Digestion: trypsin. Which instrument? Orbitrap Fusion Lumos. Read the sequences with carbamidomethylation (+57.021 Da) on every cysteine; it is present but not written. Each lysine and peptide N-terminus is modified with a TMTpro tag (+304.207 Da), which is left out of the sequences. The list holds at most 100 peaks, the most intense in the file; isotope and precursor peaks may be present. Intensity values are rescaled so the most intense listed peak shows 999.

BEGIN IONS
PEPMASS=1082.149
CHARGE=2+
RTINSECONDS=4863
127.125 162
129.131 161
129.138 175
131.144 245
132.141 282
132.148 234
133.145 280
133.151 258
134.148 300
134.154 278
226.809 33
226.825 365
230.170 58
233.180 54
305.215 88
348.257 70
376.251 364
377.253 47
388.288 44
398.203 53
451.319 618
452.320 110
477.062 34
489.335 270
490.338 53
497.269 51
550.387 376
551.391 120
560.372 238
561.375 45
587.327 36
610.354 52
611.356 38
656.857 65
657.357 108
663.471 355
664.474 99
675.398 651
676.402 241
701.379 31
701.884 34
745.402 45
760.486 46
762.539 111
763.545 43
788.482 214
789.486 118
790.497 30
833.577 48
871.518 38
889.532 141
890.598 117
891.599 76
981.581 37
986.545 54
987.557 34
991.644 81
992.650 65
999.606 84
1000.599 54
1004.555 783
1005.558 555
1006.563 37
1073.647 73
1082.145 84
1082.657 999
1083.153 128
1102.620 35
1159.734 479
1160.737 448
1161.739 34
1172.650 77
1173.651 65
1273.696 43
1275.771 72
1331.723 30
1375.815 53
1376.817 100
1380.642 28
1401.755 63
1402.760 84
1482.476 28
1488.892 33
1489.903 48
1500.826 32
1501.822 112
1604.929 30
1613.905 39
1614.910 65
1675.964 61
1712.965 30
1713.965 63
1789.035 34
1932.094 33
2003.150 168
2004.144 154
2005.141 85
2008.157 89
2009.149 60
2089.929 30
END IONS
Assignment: ALADITDPATGAVIVK
Estimated confidence: 99%
Mods: only the fixed ones
Elemental formula: C85[13C]14H169N19[15N]4O29
Monoisotopic mass: 2162.2808 Da
Explained intensity: 74%
Bond coverage: 14 of 15
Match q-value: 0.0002
Observed mass: 2162.283 Da
Stretches of unproven order: P8-A9
Annotation: {"451.319": "y1", "550.387": "y2", "663.471": "y3", "762.539": "y4", "833.577": "y5", "890.598": "y6", "991.644": "y7", "1159.734": "y9", "1375.815": "y11", "1488.892": "y12", "376.251": "b1", "489.335": "b2", "560.372": "b3", "675.398": "b4", "788.482": "b5", "889.532": "b6", "1004.555": "b7", "1172.650": "b9", "1273.696": "b10", "1401.755": "b12", "1500.826": "b13", "1613.905": "b14", "1712.965": "b15", "871.518": "b6-H2O", "986.545": "b7-H2O", "348.257": "a1", "760.486": "a5", "1082.145": "prec++", "398.203": "internal PATGA", "497.269": "internal PATGAV", "305.215": "cleaved tag", "127.125": "tag reporter", "129.131": "tag reporter", "129.138": "tag reporter", "131.144": "tag reporter", "132.141": "tag reporter", "132.148": "tag reporter", "133.145": "tag reporter", "133.151": "tag reporter", "134.148": "tag reporter", "134.154": "tag reporter", "377.253": "b1 isotope", "452.320": "y1 isotope", "490.338": "b2 isotope", "551.391": "y2 isotope", "561.375": "b3 isotope", "664.474": "y3 isotope", "676.402": "b4 isotope", "763.545": "y4 isotope", "789.486": "b5 isotope", "891.599": "y6 isotope", "992.650": "y7 isotope", "1005.558": "b7 isotope", "1006.563": "b7 2nd isotope", "1160.737": "y9 isotope", "1161.739": "y9 2nd isotope", "1173.651": "b9 isotope", "1402.760": "b12 isotope", "1489.903": "y12 isotope", "1614.910": "b14 isotope"}